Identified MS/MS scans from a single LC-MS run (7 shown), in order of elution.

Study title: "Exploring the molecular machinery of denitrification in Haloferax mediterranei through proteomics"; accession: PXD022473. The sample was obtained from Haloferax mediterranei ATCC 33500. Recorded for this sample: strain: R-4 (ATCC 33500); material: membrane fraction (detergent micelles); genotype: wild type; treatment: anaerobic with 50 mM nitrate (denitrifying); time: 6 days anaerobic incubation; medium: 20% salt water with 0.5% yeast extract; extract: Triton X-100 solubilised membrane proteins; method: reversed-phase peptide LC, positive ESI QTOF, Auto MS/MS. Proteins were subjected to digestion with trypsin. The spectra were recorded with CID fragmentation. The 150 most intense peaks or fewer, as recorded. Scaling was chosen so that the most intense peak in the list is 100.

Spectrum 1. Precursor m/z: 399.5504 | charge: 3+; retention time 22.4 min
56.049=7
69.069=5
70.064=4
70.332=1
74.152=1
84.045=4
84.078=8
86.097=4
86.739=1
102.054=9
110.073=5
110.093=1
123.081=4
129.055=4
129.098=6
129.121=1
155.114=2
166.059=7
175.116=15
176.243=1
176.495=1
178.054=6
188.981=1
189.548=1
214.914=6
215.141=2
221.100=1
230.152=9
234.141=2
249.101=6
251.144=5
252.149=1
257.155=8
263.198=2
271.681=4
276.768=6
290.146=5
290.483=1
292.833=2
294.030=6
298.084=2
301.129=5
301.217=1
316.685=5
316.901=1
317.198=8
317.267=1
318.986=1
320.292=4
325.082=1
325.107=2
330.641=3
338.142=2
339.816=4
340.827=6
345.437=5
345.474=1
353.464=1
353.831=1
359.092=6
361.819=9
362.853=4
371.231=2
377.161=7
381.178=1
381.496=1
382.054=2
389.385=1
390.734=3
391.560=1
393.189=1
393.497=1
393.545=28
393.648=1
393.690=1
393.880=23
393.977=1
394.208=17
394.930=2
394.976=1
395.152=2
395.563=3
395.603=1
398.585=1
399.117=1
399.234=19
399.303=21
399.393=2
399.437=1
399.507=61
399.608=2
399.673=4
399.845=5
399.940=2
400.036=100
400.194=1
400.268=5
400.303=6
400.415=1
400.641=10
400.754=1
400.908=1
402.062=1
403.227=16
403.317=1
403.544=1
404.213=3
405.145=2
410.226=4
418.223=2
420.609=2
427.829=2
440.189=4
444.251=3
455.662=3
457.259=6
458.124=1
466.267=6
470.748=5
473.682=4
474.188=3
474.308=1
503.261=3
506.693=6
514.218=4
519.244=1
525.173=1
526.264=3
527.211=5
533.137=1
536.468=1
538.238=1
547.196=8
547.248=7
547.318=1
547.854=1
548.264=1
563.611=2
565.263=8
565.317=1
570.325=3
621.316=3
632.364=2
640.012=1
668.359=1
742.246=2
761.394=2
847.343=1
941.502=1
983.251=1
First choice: QHAVETKLDR (very likely)
Annotated peaks: Imm-L/I (86.097); Imm-E (102.054); Imm-H (110.073); y1 (175.116); b2-NH3 (249.101); y4-H2O 2+ (257.155); y2 (290.146); y5 2+ (316.685); parent-H2O 3+ (393.545); parent-H2O 3+ M+1 (393.880); y3 (403.227); b4-H2O (418.223); y8-H2O 2+ (457.259); y8 2+ (466.267); b9-NH3 2+ (503.261); y9-NH3 2+ (526.264); b5-H2O (547.248); b5 (565.263); y5 (632.364); y6 (761.394)

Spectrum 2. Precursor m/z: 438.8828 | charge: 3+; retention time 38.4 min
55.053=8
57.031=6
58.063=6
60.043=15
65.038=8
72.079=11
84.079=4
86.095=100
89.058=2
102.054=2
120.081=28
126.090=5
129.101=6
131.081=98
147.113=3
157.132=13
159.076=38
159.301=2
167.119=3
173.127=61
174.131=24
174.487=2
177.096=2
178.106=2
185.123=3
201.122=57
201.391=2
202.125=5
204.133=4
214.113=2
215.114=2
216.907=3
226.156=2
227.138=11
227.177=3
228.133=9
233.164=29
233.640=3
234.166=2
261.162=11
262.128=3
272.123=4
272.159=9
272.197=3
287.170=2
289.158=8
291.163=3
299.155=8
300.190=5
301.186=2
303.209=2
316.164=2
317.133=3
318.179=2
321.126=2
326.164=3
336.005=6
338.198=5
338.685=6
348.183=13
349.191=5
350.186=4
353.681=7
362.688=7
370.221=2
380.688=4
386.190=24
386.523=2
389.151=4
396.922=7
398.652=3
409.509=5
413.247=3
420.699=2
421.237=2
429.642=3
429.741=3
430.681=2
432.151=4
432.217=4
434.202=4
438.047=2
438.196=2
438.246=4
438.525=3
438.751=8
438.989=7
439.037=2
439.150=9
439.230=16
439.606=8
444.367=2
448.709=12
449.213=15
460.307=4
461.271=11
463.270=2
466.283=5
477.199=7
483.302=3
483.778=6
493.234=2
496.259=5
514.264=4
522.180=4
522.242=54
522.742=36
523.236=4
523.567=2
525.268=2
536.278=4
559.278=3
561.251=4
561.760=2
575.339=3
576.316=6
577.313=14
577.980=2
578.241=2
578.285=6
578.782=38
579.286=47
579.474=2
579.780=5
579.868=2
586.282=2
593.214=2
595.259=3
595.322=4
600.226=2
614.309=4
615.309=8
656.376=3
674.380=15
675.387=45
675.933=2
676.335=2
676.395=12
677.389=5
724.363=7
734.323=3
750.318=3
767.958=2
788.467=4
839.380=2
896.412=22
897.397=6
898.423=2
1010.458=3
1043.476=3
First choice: SALFGDEEYRK (near certain)
Annotated peaks: Imm-K-NH3 (84.079); Imm-L/I (86.095); Imm-E (102.054); Imm-F (120.081); y1-H2O (129.101); a2 (131.081); y1 (147.113); b2 (159.076); int LF-CO (233.164); y3 2+ (233.640); int LF-CO M+1 (234.166); int LF (261.162); b3 (272.159); y4-H2O 2+ (289.158); y2 (303.209); int LFG (318.179); y5-H2O 2+ (353.681); y5 2+ (362.688); y9 3+ (386.190); y9 3+ M+1 (386.523); y7 2+ (448.709); int EYR (449.213); y3 (466.283); y8 2+ (522.242); y8 2+ M+1 (522.742); y4-H2O (577.313); y4-NH3 (578.285); y9 2+ (578.782); y9 2+ M+1 (579.286); y4 (595.322); y10 2+ (614.309); y5 (724.363); y6 (839.380); y7 (896.412); y8 (1043.476)

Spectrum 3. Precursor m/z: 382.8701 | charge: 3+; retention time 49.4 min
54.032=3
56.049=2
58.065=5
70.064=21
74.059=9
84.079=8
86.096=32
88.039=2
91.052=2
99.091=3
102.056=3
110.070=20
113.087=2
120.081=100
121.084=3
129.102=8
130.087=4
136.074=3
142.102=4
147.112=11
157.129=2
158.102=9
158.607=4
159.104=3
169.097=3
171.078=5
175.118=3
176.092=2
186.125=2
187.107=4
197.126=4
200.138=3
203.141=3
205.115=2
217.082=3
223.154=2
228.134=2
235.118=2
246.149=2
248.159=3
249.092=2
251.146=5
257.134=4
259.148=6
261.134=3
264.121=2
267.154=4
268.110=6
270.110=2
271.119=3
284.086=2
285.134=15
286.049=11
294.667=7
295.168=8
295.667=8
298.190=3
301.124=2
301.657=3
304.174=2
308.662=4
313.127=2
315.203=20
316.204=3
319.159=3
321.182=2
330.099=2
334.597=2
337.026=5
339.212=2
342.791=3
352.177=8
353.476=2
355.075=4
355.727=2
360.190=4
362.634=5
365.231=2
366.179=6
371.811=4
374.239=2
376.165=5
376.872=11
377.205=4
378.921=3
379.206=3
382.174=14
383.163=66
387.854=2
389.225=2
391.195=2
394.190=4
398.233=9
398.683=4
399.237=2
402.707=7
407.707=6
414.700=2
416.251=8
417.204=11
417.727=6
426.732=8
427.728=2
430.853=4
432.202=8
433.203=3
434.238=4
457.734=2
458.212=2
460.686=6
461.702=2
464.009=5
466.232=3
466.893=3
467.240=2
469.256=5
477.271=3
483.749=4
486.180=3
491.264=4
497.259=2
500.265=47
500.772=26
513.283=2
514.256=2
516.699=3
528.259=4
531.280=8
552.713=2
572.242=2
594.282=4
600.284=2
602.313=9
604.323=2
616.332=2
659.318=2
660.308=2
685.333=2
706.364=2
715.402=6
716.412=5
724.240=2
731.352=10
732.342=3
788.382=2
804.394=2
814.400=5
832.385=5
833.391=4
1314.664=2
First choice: FFHLADTPAK (near certain)
Annotated peaks: Imm-P (70.064); y1 2+ (74.059); Imm-K-NH3 (84.079); Imm-L/I (86.096); Imm-D (88.039); Imm-H (110.070); Imm-F (120.081); Imm-F M+1 (121.084); y1-H2O (129.102); y1-NH3 (130.087); y1 (147.112); y3 2+ (158.102); int PA (169.097); y2-H2O (200.138); int DT (217.082); y5-H2O 2+ (257.134); a2 (267.154); int FH (285.134); y6 2+ (301.657); b5 2+ (308.662); y3 (315.203); y3 M+1 (316.204); b6 2+ (366.179); parent-H2O 3+ (376.872); parent-H2O 3+ M+1 (377.205); y4-H2O (398.233); y4-H2O M+1 (399.237); y4 (416.251); y8-H2O 2+ (417.727); y8 2+ (426.732); b3 (432.202); b3 M+1 (433.203); int FHLA (469.256); y9-H2O 2+ (491.264); y9 2+ (500.265); y5-NH3 (514.256); y5 (531.280); y6 (602.313); b5 (616.332); y7 (715.402); b6 (731.352); b7-H2O (814.400); b7 (832.385); b7 M+1 (833.391)

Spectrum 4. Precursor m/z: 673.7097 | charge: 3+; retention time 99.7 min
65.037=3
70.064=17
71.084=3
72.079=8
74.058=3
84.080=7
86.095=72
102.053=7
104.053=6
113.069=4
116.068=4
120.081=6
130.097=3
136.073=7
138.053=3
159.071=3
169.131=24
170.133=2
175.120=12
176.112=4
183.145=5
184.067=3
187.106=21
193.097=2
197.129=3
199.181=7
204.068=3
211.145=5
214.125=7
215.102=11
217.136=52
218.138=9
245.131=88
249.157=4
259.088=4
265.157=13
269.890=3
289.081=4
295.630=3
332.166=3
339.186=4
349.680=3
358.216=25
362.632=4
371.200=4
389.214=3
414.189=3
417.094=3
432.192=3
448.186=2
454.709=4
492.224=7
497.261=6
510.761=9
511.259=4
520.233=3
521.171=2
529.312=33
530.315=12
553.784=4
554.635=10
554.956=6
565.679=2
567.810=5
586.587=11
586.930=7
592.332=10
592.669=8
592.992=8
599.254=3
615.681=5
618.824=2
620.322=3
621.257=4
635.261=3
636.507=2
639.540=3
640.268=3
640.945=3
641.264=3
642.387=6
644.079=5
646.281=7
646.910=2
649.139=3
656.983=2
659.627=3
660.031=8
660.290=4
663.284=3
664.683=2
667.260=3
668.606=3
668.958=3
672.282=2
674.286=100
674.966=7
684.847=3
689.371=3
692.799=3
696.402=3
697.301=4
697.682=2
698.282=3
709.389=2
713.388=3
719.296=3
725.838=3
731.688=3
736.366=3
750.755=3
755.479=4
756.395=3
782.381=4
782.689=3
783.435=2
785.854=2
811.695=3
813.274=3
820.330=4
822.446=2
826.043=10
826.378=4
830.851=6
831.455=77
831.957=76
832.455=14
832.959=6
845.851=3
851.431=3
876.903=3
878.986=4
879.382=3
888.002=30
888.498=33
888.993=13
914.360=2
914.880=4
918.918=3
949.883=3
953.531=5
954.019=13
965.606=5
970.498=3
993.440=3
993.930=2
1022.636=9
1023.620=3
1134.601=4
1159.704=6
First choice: IMLPFEEHGPILLPGVTR (near certain)
Annotated peaks: Imm-P (70.064); Imm-V (72.079); Imm-L/I (86.095); Imm-M (104.053); Imm-F (120.081); y1 (175.120); int LP (211.145); a2 (217.136); a2 M+1 (218.138); b2 (245.131); y5 2+ (265.157); b3 (358.216); y5 (529.312); y5 M+1 (530.315); y16 3+ (592.332); y16 3+ M+1 (592.669); y6 (642.387); b12 2+ (689.371); y13 2+ (709.389); y7 (755.479); y15-H2O 2+ (822.446); y15 2+ (831.455); y15 2+ M+1 (831.957); y15 2+ M+2 (832.455); y15 2+ M+3 (832.959); y16-H2O 2+ (878.986); y16 2+ (888.002); y16 2+ M+1 (888.498); y16 2+ M+2 (888.993); y17 2+ (953.531); y9 (965.606); y10 (1022.636); y11 (1159.704)

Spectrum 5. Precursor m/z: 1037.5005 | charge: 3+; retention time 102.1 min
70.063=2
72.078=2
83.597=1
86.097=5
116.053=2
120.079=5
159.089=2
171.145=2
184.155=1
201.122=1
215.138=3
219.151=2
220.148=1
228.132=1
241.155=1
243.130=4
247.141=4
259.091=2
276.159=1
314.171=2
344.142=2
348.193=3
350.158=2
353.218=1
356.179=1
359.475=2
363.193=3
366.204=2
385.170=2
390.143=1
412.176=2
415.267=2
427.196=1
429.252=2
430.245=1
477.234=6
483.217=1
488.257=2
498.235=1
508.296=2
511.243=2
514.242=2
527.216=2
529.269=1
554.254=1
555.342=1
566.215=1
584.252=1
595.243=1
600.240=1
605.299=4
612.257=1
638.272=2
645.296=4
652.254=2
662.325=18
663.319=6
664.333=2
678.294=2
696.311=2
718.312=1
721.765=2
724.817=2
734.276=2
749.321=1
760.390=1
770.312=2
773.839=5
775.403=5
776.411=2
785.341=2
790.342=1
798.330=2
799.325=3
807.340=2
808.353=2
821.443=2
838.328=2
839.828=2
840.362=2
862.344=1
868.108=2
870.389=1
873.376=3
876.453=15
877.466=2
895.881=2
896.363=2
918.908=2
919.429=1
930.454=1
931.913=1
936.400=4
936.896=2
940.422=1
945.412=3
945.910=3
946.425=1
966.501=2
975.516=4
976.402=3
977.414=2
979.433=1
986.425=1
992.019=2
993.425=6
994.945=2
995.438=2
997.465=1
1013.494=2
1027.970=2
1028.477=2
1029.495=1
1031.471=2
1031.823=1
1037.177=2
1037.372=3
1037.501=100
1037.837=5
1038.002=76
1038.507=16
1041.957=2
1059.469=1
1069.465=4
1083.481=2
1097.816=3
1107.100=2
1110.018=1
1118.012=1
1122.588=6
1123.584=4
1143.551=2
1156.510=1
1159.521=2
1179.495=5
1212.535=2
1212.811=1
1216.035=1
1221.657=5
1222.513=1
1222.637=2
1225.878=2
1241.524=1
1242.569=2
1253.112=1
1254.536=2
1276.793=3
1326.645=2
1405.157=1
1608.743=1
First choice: LEANTDYWGEGPNVDEVVFVTIGQNSTR (near certain)
Annotated peaks: Imm-P (70.063); Imm-V (72.078); Imm-L/I (86.097); Imm-F (120.079); Imm-W (159.089); int VT (201.122); a2 (215.138); b2 (243.130); int VF (247.141); b3 (314.171); int VDE (344.142); int FVT (348.193); y3 (363.193); y4 (477.234); y9 2+ (488.257); b5-H2O (511.243); b5 (529.269); y5 (605.299); y6-NH3 (645.296); y6 (662.325); y7 (775.403); y7 M+1 (776.411); b7 (807.340); y8 (876.453); y18 2+ (966.501); y9 (975.516); b8-NH3 (976.402); b8-NH3 M+1 (977.414); b8 (993.425); parent-H2O 3+ (1031.471); parent-NH3 3+ (1031.823); y10 (1122.588); y10 M+1 (1123.584); y21-H2O 2+ (1143.551); b10 (1179.495); y11 (1221.657)

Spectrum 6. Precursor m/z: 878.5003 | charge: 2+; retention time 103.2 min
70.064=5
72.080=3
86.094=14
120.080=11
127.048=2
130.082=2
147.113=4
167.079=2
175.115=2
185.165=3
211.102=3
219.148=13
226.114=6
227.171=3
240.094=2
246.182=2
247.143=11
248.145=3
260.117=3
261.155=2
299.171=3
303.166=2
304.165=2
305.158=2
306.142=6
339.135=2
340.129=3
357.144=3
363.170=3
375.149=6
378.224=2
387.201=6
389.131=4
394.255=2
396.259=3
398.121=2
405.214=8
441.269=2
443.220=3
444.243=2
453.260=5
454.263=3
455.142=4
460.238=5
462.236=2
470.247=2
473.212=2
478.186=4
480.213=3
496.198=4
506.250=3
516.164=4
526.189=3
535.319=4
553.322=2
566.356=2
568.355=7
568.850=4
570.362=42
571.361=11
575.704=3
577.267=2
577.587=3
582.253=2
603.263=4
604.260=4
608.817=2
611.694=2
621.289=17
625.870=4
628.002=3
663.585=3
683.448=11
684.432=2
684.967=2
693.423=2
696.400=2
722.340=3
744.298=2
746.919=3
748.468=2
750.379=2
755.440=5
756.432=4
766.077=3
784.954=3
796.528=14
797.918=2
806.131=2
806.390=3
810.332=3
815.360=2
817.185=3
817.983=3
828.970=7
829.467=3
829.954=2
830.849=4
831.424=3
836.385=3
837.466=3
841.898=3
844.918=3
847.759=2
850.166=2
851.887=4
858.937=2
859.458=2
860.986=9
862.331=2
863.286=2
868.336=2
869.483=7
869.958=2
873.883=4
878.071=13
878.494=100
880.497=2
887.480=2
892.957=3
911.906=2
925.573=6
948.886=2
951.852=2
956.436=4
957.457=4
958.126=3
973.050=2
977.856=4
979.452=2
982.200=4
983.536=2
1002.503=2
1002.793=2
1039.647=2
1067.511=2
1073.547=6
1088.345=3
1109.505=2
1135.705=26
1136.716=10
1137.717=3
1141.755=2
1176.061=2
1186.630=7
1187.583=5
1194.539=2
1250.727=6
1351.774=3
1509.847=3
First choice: VFGTTDPLEIIPQVVK (near certain)
Annotated peaks: Imm-P (70.064); Imm-V (72.080); Imm-L/I (86.094); Imm-F (120.080); y1 (147.113); a2 (219.148); y2 (246.182); b2 (247.143); b2 M+1 (248.145); b3 (304.165); int FGT (306.142); int GTTD (375.149); b4-H2O (387.201); b4 (405.214); b5 (506.250); int PLEII (566.356); y10 2+ (568.355); y5 (570.362); y5 M+1 (571.361); b6 (621.289); y11 2+ (625.870); y6 (683.448); y14-NH3 2+ (746.919); y14 2+ (755.440); y7 (796.528); y15 2+ (828.970); y15 2+ M+1 (829.467); b8 (831.424); parent-H2O 2+ (869.483); parent 2+ (878.494); y8 (925.573); b10 (1073.547); y10 (1135.705); y10 M+1 (1136.716); y10 M+2 (1137.717); b11 (1186.630); y11 (1250.727); y12 (1351.774); y14 (1509.847)

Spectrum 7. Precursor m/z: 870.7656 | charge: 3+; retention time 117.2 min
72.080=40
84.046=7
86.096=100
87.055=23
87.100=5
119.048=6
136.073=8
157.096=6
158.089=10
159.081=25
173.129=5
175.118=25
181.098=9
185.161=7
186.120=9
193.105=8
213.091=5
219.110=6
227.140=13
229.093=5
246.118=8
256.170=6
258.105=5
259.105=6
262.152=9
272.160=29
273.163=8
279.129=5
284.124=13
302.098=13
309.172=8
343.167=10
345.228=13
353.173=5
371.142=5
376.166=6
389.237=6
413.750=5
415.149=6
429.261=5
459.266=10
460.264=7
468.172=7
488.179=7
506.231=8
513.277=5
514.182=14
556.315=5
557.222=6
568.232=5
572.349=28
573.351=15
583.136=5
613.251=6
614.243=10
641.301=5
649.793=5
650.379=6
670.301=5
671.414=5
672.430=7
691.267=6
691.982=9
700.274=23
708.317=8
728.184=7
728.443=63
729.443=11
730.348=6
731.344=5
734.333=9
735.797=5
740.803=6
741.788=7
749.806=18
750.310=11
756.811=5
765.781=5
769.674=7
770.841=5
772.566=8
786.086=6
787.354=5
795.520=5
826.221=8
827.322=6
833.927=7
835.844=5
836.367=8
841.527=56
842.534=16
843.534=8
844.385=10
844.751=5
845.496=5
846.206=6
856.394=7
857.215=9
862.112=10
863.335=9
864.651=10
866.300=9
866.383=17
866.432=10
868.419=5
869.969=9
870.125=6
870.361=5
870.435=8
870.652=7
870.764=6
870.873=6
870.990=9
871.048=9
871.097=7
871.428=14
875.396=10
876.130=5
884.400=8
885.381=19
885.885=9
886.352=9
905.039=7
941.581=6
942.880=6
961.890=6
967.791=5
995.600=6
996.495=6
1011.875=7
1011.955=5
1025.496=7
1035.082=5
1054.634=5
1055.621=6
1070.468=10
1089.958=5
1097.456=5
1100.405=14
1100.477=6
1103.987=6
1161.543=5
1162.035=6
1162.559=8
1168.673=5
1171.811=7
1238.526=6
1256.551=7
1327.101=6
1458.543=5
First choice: SALPDADDVWDADANNVLGVLNGLR (very likely)
Annotated peaks: Imm-V (72.080); Imm-L/I (86.096); Imm-N (87.055); Imm-L/I M+1 (87.100); y1-NH3 (158.089); y1 (175.118); b3 (272.160); b3 M+1 (273.163); int PDA (284.124); int DAD (302.098); y3 (345.228); y4 (459.266); int WDAD (488.179); y5 (572.349); y5 M+1 (573.351); b7 (670.301); y6 (671.414); y7 (728.443); y7 M+1 (729.443); y8 (841.527); y8 M+1 (842.534); y8 M+2 (843.534); b9-H2O (866.383); parent 3+ (870.764); b9 (884.400); y10 (1054.634); b10 (1070.468); y22-NH3 2+ (1161.543); y22-NH3 2+ M+1 (1162.035); y11 (1168.673); b12-H2O (1238.526); b12 (1256.551)